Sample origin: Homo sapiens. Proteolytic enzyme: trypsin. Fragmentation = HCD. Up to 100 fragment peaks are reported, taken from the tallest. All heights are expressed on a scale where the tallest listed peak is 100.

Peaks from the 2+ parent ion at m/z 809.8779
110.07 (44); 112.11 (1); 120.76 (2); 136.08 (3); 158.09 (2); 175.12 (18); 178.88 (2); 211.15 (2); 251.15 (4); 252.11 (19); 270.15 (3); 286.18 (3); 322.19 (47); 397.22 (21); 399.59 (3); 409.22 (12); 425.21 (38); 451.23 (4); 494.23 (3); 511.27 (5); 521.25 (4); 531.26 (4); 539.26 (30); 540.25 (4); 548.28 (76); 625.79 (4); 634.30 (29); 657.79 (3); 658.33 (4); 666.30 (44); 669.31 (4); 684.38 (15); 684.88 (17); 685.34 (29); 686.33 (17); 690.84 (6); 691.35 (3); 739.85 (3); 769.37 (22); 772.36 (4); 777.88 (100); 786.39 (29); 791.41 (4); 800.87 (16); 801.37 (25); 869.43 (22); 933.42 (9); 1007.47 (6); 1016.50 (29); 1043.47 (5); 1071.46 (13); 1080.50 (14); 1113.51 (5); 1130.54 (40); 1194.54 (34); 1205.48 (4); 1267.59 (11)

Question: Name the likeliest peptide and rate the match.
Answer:
1. SSIHNFM[+15.9949]THPEFR - 99%

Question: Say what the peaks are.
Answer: y(1) = 175.12, y(2) = 322.19, y(3) = 451.23, y(4) = 548.28, y(5) = 685.34, y(6) = 786.39, y(7) = 933.42, y(8) = 1080.50, y(9) = 1194.54, y(10)++ = 666.30, b(4) = 425.21, b(5) = 539.26, b(6) = 686.33, b(9) = 1071.46, y(1)-NH3 = 158.09, y(4)-NH3 = 531.26, y(6)-NH3 = 769.37, y(7)-CH4SO = 869.43, y(8)-CH4SO = 1016.50, y(9)-CH4SO = 1130.54, y(10)-CH4SO = 1267.59, y(10)-CH4SO++ = 634.30, y(10)-NH3++ = 657.79, b(3)-H2O = 270.15, b(5)-H2O = 521.25, b(6)-NH3 = 669.31, b(9)-CH4SO = 1007.47, a(4) = 397.22, a(6) = 658.33, a(9) = 1043.47, prec-CH4SO++ = 777.88, prec-H2O++ = 800.87, prec-NH3++ = 801.37, int. IH = 251.15, int. HN = 252.11, imm(H) = 110.07

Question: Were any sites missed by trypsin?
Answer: No missed cleavages.

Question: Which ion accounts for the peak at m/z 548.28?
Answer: m/z 548.28 = y(4); the last 4 residues (PEFR), charge 1+.

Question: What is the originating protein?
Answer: Plasma membrane calcium-transporting ATPase 1 (ATP2B1, P20020), residues 1139 to 1151.